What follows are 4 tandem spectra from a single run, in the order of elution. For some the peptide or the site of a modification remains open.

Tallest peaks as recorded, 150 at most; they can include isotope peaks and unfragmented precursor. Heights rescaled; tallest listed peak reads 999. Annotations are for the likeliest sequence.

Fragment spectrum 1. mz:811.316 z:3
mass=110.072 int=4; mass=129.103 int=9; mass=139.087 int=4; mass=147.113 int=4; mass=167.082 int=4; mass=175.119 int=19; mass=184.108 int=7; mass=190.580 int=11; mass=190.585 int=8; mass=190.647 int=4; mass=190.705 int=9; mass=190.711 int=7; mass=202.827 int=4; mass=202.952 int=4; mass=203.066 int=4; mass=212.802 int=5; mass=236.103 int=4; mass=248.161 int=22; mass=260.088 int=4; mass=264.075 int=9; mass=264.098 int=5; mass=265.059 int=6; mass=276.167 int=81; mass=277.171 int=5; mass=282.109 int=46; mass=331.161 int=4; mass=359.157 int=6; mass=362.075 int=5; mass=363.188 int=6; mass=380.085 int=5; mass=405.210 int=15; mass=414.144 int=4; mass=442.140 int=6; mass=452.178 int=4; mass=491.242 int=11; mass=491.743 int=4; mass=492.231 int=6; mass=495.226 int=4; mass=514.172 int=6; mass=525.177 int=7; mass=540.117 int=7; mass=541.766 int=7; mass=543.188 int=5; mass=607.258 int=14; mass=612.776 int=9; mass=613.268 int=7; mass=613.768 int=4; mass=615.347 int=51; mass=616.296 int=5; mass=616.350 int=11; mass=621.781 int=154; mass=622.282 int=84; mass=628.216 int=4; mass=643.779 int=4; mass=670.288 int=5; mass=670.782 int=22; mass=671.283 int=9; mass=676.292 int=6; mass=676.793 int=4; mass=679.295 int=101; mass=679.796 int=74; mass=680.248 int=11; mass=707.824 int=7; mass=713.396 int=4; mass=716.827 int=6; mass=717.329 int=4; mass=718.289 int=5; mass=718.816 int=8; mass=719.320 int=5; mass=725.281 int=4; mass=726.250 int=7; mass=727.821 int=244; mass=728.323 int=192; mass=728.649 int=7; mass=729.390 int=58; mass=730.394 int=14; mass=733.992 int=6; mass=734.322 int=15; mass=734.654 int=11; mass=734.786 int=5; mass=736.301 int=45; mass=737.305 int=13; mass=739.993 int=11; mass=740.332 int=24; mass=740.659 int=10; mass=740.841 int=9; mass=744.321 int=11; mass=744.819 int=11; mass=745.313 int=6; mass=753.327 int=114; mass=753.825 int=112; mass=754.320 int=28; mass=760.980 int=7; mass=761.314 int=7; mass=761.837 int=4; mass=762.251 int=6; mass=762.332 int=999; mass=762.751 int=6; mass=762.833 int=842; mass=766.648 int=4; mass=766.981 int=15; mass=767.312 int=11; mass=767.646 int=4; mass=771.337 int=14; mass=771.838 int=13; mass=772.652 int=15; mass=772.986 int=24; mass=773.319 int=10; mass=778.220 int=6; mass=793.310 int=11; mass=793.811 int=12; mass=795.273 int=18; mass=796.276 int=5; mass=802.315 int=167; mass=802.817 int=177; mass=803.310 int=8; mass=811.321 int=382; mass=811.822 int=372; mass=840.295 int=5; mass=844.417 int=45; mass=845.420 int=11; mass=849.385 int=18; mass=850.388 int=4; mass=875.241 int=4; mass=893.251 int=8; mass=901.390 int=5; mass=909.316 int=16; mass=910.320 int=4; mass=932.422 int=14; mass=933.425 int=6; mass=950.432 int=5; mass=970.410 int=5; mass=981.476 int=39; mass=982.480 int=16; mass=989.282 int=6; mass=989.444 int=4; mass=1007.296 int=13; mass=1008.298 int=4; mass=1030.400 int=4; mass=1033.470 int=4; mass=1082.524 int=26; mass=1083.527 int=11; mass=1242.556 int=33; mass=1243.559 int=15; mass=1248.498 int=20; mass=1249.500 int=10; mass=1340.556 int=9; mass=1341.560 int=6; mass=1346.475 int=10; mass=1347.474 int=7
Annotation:
y1 +K	147.113
y2 +T	248.161
y3 +D	363.188
y4 +E	492.231
y5 +D	607.258
y6 +E	736.301
y7 +I	849.385
y8 +T[Phospho]	1030.400
y1-H2O	129.103
y6-H2O	718.289
y8-H3PO4	932.422
y9-H3PO4	1033.470
b9-H3PO4	901.390
b15-NH3 2+	840.295
y6 isotope	737.305
y7 isotope	850.388
y8-H3PO4 isotope	933.425
Possible identities: {"S[Phospho]DGVKESSESTNTT[Phospho]IEDEDTK": 0.15, "SDGVKES[Phospho]SESTNTT[Phospho]IEDEDTK": 0.05, "S[Phospho]DGVKESSES[Phospho]TNTTIEDEDTK": 0.05, "SDGVKESS[Phospho]ESTNTT[Phospho]IEDEDTK": 0.05, "other": 0.70}
The peaks do not settle the modification site.

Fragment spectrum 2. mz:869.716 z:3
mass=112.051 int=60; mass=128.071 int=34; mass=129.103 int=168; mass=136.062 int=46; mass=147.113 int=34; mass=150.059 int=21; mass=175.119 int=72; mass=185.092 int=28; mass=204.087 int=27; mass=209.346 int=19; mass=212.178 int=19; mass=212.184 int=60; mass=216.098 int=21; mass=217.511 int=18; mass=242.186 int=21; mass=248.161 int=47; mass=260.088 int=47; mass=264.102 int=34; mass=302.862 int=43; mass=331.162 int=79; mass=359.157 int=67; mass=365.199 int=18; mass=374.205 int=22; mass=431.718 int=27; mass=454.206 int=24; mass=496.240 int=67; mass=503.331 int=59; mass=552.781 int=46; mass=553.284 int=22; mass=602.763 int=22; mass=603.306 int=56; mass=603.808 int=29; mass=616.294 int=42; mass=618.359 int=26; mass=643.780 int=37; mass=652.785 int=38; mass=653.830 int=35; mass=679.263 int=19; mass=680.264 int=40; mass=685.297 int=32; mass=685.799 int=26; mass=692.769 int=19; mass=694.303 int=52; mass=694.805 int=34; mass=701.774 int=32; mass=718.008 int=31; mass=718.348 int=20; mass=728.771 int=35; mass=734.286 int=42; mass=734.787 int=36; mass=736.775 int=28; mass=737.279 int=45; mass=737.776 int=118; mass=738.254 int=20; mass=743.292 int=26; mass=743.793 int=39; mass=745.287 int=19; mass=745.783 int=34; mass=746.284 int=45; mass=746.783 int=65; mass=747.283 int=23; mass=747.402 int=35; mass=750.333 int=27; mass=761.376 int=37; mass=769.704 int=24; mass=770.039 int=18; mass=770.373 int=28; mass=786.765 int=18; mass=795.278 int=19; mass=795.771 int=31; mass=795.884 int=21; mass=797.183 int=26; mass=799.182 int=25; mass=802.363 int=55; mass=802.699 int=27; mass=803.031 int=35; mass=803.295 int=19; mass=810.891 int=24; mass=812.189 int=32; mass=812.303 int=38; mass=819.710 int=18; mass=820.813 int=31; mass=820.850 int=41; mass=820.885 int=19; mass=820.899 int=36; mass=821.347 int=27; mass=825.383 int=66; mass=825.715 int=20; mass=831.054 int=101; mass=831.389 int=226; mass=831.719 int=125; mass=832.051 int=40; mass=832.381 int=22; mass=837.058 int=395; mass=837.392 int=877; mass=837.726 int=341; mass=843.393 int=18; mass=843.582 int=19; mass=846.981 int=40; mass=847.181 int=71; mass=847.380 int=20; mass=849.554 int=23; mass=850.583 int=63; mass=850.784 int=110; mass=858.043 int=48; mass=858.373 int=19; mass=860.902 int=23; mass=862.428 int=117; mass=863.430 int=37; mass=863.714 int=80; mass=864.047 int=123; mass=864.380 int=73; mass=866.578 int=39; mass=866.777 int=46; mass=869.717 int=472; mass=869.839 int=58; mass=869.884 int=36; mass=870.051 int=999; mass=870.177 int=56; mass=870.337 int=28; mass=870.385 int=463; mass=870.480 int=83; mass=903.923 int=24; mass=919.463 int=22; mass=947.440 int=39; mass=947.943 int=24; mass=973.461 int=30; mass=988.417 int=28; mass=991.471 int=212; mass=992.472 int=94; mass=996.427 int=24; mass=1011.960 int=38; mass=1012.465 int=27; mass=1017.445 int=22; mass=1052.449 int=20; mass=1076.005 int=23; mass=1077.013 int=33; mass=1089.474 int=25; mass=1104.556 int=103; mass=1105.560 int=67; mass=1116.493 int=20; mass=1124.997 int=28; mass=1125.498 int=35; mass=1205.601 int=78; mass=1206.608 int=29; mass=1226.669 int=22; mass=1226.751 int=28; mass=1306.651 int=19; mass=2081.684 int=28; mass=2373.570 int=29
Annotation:
y1 +R	175.119
y4 +TKV	503.331
y5 +D	618.359
y6 +E	747.402
y6 2+	374.205
y7 +D	862.428
y7 2+	431.718
y8 +E	991.471
y8 2+	496.240
y9 +I	1104.556
y9 2+	552.781
y10 +T	1205.601
y10 2+	603.306
y11 +T	1306.651
y11 2+	653.830
y13 2+ +TN	761.376
y17 2+	996.427
y19 2+ +KE	1124.997
y21 3+ +GV	802.363
b3 +SDG	260.088
b4 +V	359.157
b6 +KE	616.294
b13 2+	701.774
y6-H2O 2+	365.199
y8-H2O	973.461
y14-H3PO4 2+	795.884
y16-H3PO4 2+	903.923
y17-H3PO4 2+	947.440
y18-H3PO4 2+	1011.960
y19-H3PO4 2+	1076.005
y19-NH3 2+	1116.493
b10-H3PO4	988.417
b11-H3PO4	1089.474
b13-H3PO4 2+	652.785
b13-H2O 2+	692.769
b14-H2O 2+	743.292
a4	331.162
prec-H3PO4 3+	837.058
prec-H2O 3+	863.714
prec 3+	869.717
y9 2+ isotope	553.284
y10 2+ isotope	603.808
b14-H2O 2+ isotope	743.793
y21 3+ isotope	802.699
y21 3+ 2nd isotope	803.031
prec-H3PO4 3+ isotope	837.392
prec-H3PO4 3+ 2nd isotope	837.726
y7 isotope	863.430
prec-H2O 3+ isotope	864.047
prec-H2O 3+ 2nd isotope	864.380
prec 3+ isotope	870.051
prec 3+ 2nd isotope	870.385
y17-H3PO4 2+ isotope	947.943
y8 isotope	992.472
y18-H3PO4 2+ isotope	1012.465
y9 isotope	1105.560
y19 2+ isotope	1125.498
y10 isotope	1206.608
Possible identities: {"SDGVKESSES[Phospho]TNTTIEDEDTKVR": 0.90, "SDGVKESS[Phospho]ESTNTTIEDEDTKVR": 0.05}
The peaks do not settle the modification site.
Explained intensity: 62%
Bond coverage: 14 of 22
Residues whose order the peaks leave open: S1-D2, K5-E6, S7-S10, T11-N12, T20-V22

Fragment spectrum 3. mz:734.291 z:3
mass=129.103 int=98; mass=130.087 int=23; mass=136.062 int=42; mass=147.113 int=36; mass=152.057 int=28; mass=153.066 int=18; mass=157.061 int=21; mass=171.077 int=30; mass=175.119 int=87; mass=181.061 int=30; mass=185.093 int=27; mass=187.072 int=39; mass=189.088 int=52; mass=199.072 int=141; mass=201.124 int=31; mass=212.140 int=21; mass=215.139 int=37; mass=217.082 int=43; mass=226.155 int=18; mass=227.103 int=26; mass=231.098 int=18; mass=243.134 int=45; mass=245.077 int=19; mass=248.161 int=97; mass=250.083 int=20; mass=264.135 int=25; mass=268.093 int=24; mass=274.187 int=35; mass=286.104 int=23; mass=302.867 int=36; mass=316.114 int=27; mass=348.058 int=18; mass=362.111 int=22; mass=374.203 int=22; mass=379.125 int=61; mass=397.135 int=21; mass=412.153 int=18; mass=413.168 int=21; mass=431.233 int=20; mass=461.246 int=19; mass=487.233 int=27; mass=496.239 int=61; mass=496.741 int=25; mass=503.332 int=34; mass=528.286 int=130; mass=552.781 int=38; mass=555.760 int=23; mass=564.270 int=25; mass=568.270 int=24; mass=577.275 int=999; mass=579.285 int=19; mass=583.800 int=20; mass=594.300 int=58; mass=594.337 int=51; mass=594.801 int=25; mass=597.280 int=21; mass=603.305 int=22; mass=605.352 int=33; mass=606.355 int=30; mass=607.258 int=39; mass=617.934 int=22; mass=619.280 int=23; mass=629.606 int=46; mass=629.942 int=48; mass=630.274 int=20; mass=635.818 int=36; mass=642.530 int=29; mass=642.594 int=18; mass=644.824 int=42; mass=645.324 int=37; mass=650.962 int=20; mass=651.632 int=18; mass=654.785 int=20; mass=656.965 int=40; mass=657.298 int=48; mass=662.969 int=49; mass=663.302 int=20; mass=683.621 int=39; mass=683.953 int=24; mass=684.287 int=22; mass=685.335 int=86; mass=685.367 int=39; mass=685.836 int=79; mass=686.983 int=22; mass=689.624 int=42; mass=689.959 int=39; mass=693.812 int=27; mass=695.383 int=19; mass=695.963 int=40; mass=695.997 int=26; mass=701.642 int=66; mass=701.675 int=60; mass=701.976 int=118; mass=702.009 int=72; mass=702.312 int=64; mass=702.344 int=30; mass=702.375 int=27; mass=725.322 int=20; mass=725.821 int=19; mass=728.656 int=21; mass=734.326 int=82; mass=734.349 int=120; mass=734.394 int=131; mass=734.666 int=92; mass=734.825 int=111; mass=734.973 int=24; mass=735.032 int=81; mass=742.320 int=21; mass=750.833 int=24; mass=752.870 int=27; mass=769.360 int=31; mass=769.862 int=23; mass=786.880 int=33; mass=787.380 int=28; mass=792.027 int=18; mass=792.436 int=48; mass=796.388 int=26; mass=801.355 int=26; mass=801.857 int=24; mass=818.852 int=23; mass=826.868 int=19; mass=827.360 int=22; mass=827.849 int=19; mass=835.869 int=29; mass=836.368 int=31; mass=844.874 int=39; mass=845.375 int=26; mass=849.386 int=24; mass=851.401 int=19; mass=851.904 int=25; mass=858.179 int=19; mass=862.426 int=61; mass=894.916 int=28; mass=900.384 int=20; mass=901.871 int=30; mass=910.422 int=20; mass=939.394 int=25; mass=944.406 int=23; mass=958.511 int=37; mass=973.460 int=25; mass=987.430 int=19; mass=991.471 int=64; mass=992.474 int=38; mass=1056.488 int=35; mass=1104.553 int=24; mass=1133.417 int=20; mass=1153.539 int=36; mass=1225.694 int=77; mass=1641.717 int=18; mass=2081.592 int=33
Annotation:
y1 +R	175.119
y2 +V	274.187
y4 +TK	503.332
y6 2+ +ED	374.203
y7 +D	862.426
y8 +E	991.471
y8 2+	496.239
y9 +I	1104.553
y9 2+	552.781
y10 2+ +T	603.305
y11 2+ +T[Phospho]	693.812
y12 2+ +N	750.833
y13 2+ +T	801.355
b2 +ES	217.082
y8-H2O	973.460
y8-H2O 2+	487.233
y10-H2O 2+	594.300
y11-H3PO4 2+	644.824
y12-NH3 2+	742.320
y14-H3PO4 2+	835.869
y15-H3PO4 2+	900.384
y17-H3PO4 2+	987.430
b2-H2O	199.072
b3-H2O	286.104
a2	189.088
y8 2+ isotope	496.741
y10-H2O 2+ isotope	594.801
y11-H3PO4 2+ isotope	645.324
y13 2+ isotope	801.857
y14-H3PO4 2+ isotope	836.368
y8 isotope	992.474
Possible identities: {"ESSES[Phospho]TNT[Phospho]TIEDEDTKVR": 0.50, "ESSES[Phospho]TNTT[Phospho]IEDEDTKVR": 0.35}
The peaks do not settle the modification site.

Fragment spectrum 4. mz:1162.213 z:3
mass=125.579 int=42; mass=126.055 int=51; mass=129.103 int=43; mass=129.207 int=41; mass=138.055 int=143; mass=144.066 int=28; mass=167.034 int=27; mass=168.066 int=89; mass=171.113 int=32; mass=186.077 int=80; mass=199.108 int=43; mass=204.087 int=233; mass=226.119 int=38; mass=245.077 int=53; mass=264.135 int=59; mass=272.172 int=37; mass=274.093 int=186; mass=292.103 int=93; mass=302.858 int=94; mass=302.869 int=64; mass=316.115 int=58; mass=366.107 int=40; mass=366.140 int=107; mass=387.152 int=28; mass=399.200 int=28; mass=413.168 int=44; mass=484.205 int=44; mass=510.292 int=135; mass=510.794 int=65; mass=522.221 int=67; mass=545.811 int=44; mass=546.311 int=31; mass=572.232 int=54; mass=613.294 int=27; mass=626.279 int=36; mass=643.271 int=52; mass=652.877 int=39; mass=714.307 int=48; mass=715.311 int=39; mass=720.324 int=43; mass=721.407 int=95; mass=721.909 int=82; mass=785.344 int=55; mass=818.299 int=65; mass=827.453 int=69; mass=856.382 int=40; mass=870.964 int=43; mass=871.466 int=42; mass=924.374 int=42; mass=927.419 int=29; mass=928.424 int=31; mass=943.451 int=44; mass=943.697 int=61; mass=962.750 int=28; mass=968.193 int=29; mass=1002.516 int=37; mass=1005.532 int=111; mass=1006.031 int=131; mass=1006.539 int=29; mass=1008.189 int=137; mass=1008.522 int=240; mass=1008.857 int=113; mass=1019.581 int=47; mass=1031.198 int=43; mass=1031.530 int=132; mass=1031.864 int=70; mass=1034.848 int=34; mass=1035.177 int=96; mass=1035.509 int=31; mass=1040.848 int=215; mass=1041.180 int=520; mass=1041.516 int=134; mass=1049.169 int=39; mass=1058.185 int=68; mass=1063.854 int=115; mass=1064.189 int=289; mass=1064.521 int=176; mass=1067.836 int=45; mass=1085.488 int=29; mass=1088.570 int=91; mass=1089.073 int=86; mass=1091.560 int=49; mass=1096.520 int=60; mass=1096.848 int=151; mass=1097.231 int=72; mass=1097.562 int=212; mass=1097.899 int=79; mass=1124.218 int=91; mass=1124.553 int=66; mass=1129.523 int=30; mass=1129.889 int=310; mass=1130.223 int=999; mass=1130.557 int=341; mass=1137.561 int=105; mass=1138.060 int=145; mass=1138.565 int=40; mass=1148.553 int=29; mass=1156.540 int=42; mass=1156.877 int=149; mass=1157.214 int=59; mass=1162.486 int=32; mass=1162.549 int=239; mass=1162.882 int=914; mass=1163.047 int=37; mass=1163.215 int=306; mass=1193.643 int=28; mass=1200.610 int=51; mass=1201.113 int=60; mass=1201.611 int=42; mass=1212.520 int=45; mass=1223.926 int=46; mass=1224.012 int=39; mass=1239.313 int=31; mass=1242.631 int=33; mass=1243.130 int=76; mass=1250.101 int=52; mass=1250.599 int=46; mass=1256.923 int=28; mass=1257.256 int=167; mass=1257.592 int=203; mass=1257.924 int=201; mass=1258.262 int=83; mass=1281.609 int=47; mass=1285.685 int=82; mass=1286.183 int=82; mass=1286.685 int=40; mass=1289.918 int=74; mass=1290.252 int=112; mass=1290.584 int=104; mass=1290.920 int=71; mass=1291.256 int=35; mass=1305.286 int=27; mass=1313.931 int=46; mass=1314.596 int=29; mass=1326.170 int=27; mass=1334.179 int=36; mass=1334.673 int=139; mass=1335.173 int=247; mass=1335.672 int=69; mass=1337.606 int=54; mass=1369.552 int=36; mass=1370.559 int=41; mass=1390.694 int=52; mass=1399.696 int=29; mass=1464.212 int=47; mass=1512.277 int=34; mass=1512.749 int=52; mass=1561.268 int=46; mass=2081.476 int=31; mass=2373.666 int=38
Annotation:
y2 +PR	272.172
y10	1019.581
y10 2+	510.292
y11 2+ +A	545.811
y13 2+ +TL	652.877
y14 2+ +H	721.407
y26 2+	1334.179
b2 +TP	199.108
b3 +S[Phospho]	366.107
b7	818.299
b11	1212.520
b7-H3PO4	720.324
a2	171.113
prec-NH3 3+	1156.540
y10 2+ isotope	510.794
y11 2+ isotope	546.311
y14 2+ isotope	721.909
prec-NH3 3+ isotope	1156.877
prec-NH3 3+ 2nd isotope	1157.214
Possible identities: {"TPS[Phospho]PPEEPSPLPS[Phospho]PTASPNHTLAPASPAPARPR": 0.35, "TPS[Phospho]PPEEPSPLPSPTAS[Phospho]PNHTLAPASPAPARPR": 0.25, "TPS[Phospho]PPEEPS[Phospho]PLPSPTASPNHTLAPASPAPARPR": 0.10, "TPS[Phospho]PPEEPSPLPSPT[Phospho]ASPNHTLAPASPAPARPR": 0.05, "other": 0.25}
The peaks do not settle the modification site.

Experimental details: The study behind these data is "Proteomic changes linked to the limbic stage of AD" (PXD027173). The material is from Homo sapiens. Recorded for this sample: material: brain tissue, entorhinal cortex; clinical group: Alzheimer's disease (Braak stage III-IV); extract: Fe(III)-IMAC phosphopeptide enrichment. Digestion was done with trypsin. The fragmentation method was HCD, and the measurements were made on Q Exactive HF.